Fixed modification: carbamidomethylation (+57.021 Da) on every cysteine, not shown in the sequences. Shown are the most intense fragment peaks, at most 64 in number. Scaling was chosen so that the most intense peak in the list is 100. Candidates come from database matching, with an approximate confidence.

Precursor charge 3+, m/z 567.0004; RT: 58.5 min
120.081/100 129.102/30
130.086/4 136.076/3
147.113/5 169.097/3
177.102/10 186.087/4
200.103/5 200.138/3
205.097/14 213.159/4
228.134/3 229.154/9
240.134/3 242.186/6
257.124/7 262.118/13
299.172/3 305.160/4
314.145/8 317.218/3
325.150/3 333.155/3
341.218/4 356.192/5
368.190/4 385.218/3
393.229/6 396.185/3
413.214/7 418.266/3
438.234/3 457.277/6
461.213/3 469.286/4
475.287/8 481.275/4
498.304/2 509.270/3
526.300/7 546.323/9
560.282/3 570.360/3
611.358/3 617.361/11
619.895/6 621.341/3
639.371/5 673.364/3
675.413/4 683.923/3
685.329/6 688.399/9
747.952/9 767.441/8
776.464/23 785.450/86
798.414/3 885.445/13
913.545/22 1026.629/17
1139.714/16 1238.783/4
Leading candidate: FGGAQVLLKPAAAGTGLK (99%)
PTMs: none
Calculated monoisotopic mass: 1697.9828 Da
Explained intensity: 86%
Cleavages seen: 16 of 17
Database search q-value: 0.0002
Taxon: Segatella baroniae
Order not fixed by the main ion series: G16-L17
Annotated peaks: 120.081: F immonium; 129.102: y1-H2O; 130.086: y1-NH3; 147.113: y1; 169.097: internal-PA; 177.102: a2; 186.087: internal-GGA; 200.103: internal-AQ; 200.138: internal-QV-CO; 205.097: b2; 213.159: internal-VL; 228.134: internal-QV; 240.134: internal-PAA; 242.186: y2-H2O; 257.124: internal-GAQ; 262.118: b3; 299.172: internal-AQV; 305.160: a4; 314.145: internal-GGAQ; 317.218: y3; 333.155: b4; 341.218: internal-QVL; 356.192: internal-GAQV; 368.190: internal-PAAAG; 393.229: y9++; 418.266: y4; 457.277: y10++; 461.213: b5; 475.287: y5; 546.323: y6; 560.282: b6; 570.360: y12++; 617.361: y7; 619.895: y13++; 673.364: b7; 675.413: y14-NH3++; 683.923: y14++; 688.399: y8; 747.952: y16++; 767.441: y9-H2O; 776.464: y17++; 785.450: y9; 913.545: y10; 1026.629: y11; 1139.714: y12; 1238.783: y13

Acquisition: Material from Segatella baroniae B14 was analysed. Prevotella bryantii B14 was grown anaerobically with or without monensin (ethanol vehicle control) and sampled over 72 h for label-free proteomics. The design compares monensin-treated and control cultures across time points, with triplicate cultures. Recorded for this sample: strain: B14; material: cells; medium: M2-B. Enzyme: trypsin. Acquired on Q Exactive HF with HCD.